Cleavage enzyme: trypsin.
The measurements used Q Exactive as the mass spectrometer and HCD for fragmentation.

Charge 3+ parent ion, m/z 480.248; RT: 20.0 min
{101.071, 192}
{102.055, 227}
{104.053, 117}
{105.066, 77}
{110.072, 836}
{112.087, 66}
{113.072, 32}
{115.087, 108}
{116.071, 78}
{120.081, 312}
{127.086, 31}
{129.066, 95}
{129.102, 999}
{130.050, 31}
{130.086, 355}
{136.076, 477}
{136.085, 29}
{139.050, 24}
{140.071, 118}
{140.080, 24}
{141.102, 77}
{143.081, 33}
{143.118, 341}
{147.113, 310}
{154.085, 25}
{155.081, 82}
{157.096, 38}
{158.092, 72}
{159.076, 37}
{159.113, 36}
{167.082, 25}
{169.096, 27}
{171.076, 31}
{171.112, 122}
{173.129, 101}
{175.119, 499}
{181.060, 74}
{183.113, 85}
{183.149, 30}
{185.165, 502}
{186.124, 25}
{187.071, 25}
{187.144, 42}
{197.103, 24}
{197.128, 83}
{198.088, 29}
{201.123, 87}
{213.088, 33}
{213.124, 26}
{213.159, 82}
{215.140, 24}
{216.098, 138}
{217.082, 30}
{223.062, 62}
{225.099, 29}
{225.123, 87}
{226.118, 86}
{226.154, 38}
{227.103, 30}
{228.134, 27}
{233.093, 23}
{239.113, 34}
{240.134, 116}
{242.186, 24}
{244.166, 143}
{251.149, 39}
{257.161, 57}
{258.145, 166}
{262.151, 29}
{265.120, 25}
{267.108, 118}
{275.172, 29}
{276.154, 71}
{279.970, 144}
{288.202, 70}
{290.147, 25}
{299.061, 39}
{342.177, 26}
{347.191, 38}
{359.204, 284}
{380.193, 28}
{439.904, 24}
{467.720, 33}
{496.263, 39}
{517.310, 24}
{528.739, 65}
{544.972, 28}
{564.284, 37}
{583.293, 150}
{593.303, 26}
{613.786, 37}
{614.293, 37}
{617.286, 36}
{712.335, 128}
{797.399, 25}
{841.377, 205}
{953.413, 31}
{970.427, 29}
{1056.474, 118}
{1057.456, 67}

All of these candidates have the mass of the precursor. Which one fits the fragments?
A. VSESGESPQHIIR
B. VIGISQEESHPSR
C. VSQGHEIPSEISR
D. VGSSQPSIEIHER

Selected: B, VIGISQEESHPSR. In terms of matched b and y ions, the counts are 2 for A, 11 for B, 2 for C and 3 for D.

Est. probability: 0.99
Annotated peaks: 101.071 immonium Q; 102.055 immonium E; 110.072 immonium H; 112.087 immonium R-NH3; 158.092 y1-NH3; 175.119 y1; 185.165 a2; 213.159 b2; 240.134 internal GIS-H2O; 242.186 a3; 258.145 internal GIS; 262.151 y2; 342.177 y3-NH3; 359.204 y3; 496.263 y4; 528.739 y9^2+; 583.293 y5; 613.786 y11^2+; 614.293 y11^2+ isotope; 712.335 y6; 841.377 y7; 1056.474 y9